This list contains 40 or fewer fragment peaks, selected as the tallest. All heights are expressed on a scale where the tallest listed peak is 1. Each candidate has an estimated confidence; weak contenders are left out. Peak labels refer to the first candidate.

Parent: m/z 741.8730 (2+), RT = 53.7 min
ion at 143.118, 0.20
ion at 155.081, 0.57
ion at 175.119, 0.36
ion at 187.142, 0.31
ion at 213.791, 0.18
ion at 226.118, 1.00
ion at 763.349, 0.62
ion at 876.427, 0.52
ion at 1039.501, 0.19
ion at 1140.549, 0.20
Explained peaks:
175.12: y(1) +R
763.35: y(7)
876.43: y(8) +L
1039.50: y(9) +Y
1140.55: y(10) +T
155.08: b(2)-H2O
226.12: b(3)-H2O
Call: ATAVTYLGC[+57.0215]VNGTR
ID confidence: 0.90
Other contenders: none in contention
Formula: C62H103N19O21S
Calculated monoisotopic mass: 1481.7297 Da
Precursor error: +1.2 ppm
Explained intensity: 83%
Cleavages seen: 5 of 13
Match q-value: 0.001

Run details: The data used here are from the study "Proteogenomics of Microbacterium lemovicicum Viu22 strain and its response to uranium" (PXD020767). The sample was obtained from Microbacterium sp. LEw-1055. Sample details: strain: Viu22. Protein cleavage by trypsin. Run on Q Exactive HF.